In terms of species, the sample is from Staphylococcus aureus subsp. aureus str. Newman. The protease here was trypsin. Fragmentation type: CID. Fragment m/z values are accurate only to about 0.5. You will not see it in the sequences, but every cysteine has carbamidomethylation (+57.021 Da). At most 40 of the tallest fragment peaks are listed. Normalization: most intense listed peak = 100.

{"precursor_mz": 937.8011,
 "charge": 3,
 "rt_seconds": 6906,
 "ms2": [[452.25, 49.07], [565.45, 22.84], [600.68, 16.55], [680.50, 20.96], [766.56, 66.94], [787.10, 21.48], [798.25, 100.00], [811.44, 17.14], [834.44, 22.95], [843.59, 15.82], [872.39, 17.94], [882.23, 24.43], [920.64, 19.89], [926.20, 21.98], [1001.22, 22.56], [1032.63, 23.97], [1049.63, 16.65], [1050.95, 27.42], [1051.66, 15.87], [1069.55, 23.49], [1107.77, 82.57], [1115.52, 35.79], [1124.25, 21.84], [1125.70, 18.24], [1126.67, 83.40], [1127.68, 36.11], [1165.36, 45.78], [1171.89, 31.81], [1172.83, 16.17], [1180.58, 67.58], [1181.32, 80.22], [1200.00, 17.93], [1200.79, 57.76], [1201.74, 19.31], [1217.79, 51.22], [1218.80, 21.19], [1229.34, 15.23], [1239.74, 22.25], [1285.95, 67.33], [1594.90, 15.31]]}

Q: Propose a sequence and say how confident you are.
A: QLLQDLGR[+10.0083]DPAPEEIGEEMDLPAEK[+8.0142]
Confidence in the match: 99%
Alternatives: n/a

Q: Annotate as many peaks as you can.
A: 452.25 y4 | 565.45 y5 | 680.50 y6 | 787.10 b14++ | 798.25 y14++ | 811.44 y7 | 834.44 b15-H2O++ | 843.59 b15++ | 872.39 b16++ | 882.23 y16++ | 1001.22 b18++ | 1032.63 b9-NH3 | 1049.63 b9 | 1050.95 y19++ | 1069.55 y9 | 1107.77 y20++ | 1124.25 b20++ | 1126.67 y10 | 1127.68 y10 13C | 1165.36 y21++ | 1171.89 b21-H2O++ | 1180.58 b21++ | 1217.79 b11 | 1218.80 b11 13C | 1229.34 y22++ or b22++ | 1239.74 y11 | 1285.95 y23++ | 1594.90 y14

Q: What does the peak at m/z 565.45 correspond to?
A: mz=565.45; ion=y5; description=the last 5 residues (LPAEK), charge 1+

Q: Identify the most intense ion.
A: You are looking at y14++ at m/z 798.25, which corresponds to the last 14 residues (PEEIGEEMDLPAEK), charge 2+.

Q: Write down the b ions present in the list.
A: b9, b11, b14, b15, b16, b18, b20 and b21.